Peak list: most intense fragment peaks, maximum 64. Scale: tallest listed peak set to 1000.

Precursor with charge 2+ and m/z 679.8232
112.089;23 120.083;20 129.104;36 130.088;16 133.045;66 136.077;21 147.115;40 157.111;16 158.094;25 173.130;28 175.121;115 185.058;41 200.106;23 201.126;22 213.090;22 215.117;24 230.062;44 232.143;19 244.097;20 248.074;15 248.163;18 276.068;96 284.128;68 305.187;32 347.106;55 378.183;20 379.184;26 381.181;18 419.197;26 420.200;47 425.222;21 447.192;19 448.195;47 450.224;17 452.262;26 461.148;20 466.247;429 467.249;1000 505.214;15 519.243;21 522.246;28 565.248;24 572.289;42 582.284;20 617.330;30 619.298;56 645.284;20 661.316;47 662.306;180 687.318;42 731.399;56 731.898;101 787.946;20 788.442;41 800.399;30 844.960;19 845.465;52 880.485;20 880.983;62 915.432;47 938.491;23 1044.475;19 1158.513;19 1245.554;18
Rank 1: LSNEDLDFSYR
Certainty: good, 90%
PTMs: none
Elemental formula: C59H87N15O22
Matched intensity: 14%
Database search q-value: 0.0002
Organism: Carnobacterium maltaromaticum
Precursor neutral mass: 1357.632 Da
Stretches of unproven order: S9-Y10
Ions assigned:
112.089;23[Imm-R-NH3] 120.083;20[Imm-F] 129.104;36[?] 130.088;16[?] 133.045;66[?] 136.077;21[Imm-Y] 147.115;40[?] 157.111;16[y1-H2O] 158.094;25[y1-NH3] 173.130;28[a2] 175.121;115[y1] 185.058;41[?] 200.106;23[?] 201.126;22[b2] 213.090;22[?] 215.117;24[?] 230.062;44[?] 232.143;19[?] 244.097;20[?] 248.074;15[?] 248.163;18[?] 276.068;96[?] 284.128;68[?] 305.187;32[?] 347.106;55[?] 378.183;20[?] 379.184;26[?] 381.181;18[?] 419.197;26[?] 420.200;47[?] 425.222;21[y3] 447.192;19[?] 448.195;47[?] 450.224;17[?] 452.262;26[?] 461.148;20[?] 466.247;429[?] 467.249;1000[?] 505.214;15[?] 519.243;21[?] 522.246;28[?] 565.248;24[?] 572.289;42[y4] 582.284;20[?] 617.330;30[?] 619.298;56[?] 645.284;20[?] 661.316;47[?] 662.306;180[?] 687.318;42[y5] 731.399;56[?] 731.898;101[?] 787.946;20[?] 788.442;41[?] 800.399;30[y6] 844.960;19[?] 845.465;52[?] 880.485;20[?] 880.983;62[?] 915.432;47[y7] 938.491;23[?] 1044.475;19[y8] 1158.513;19[y9] 1245.554;18[y10]

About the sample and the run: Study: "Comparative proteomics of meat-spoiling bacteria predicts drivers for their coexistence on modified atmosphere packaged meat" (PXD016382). Experimental condition: material: bacterial cells; medium: meat simulation medium; time: exponential growth phase. Digestion protease: trypsin. Recorded with HCD fragmentation (instrument: Q Exactive HF-X).